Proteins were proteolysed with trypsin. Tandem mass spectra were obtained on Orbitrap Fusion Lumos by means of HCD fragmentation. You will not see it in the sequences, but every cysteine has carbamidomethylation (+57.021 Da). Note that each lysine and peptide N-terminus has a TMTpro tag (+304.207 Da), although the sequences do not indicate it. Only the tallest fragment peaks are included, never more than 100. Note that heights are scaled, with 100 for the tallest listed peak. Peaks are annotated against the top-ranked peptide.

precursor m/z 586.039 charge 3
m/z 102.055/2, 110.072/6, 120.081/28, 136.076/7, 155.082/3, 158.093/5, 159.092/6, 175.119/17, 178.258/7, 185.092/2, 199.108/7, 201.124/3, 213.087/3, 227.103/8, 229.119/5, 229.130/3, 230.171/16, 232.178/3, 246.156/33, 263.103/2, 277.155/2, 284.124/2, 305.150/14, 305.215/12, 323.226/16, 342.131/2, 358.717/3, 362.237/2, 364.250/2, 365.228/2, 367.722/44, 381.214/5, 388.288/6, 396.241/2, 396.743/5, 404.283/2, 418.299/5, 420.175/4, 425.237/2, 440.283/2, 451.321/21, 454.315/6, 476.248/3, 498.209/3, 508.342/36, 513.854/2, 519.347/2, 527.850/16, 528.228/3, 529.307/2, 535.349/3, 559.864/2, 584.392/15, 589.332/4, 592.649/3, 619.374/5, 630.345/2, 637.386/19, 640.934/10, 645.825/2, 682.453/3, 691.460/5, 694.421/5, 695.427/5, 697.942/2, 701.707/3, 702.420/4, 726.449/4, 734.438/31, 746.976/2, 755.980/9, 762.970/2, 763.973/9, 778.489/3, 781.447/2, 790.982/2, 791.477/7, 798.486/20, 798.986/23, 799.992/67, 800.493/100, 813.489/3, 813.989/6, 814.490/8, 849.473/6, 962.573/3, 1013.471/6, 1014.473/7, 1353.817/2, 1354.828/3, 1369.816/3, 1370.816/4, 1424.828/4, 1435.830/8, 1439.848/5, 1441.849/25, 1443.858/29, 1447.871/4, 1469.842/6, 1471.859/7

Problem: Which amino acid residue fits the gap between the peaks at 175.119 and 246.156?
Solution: Gap of 71.037 observed, consistent with residue mass 71.037 for alanine (A).

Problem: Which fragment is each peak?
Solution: 175.119 [y1 +R], 246.156 [y2 +A], 476.248 [y4 +TE], 589.332 [y5 +L], 702.420 [y6 +I], 962.573 [y8 +LF], 697.942 [y9^2+ +K], 362.237 [b1 +G], 454.315 [b3^2+ +KL], 527.850 [b4^2+ +F], 584.392 [b5^2+ +I], 640.934 [b6^2+ +L], 691.460 [b7^2+ +T], 755.980 [b8^2+ +E], 158.093 [y1-NH3], 229.130 [y2-NH3], 682.453 [b7-H2O^2+], 746.976 [b8-H2O^2+], 102.055 [immonium E], 120.081 [immonium F], 305.215 [whole tag]

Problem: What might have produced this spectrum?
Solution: GKLFILTEAR [confident]

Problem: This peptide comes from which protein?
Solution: Isoleucine--tRNA ligase, cytoplasmic (Iars1, Q8BU30), residues 253 to 262.

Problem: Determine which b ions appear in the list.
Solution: b1, b3, b4, b5, b6, b7 and b8.

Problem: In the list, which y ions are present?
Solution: y1, y2, y4, y5, y6, y8 and y9.